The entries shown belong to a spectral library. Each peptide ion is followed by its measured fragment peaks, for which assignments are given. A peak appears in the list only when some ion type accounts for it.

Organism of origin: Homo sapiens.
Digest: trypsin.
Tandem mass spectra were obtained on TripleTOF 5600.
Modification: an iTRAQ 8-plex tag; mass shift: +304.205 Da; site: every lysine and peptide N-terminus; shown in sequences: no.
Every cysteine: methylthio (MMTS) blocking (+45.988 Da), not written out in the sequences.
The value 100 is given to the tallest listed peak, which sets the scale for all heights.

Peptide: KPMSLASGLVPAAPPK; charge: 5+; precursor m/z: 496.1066
240.136 33 (int. PAA)
305.215 33 (whole tag)
451.315 92 (y1)
517.821 7 (b4-H2O++)
518.303 8 (b4-NH3++)
548.372 33 (y2)
618.886 13 (b6++)
645.424 100 (y3)
662.400 6 (b7++)
681.905 12 (b8-H2O++)
682.395 6 (b8-NH3++)
690.901 14 (b8++)
716.468 9 (y4)
737.509 55 (b1)
884.561 7 (y6)
965.604 12 (b3)
1052.643 11 (b4)
1165.718 11 (b5)
1493.886 10 (b9)
Chance of being right: 0.99

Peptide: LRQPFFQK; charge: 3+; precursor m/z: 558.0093
305.211 15 (whole tag)
343.216 8 (b3-NH3++)
351.733 7 (b3++)
418.297 22 (b1)
451.317 35 (y1)
473.792 8 (b5++)
562.343 12 (y2-NH3)
574.395 14 (b2)
579.386 10 (y2)
685.429 26 (b3-NH3)
726.449 18 (y3)
799.509 7 (b4)
873.516 3 (y4)
918.581 10 (a5)
929.566 4 (b5-NH3)
946.591 7 (b5)
970.550 5 (y5)
1065.644 7 (a6)
1081.606 3 (y6-NH3)
1093.636 12 (b6)
1672.011 100 (precursor)
Chance of being right: 0.99

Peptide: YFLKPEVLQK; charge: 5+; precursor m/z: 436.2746
305.212 35 (whole tag)
439.258 20 (int. PEVL)
440.283 24 (a1)
451.317 66 (y1)
468.275 100 (b1)
562.349 44 (y2-NH3)
580.869 19 (b4++)
587.353 16 (a2)
615.340 94 (b2)
692.463 14 (y3)
728.437 7 (b3)
791.474 4 (b8-NH3++)
1017.643 5 (y6)
1142.714 2 (b4-H2O)
Chance of being right: 0.99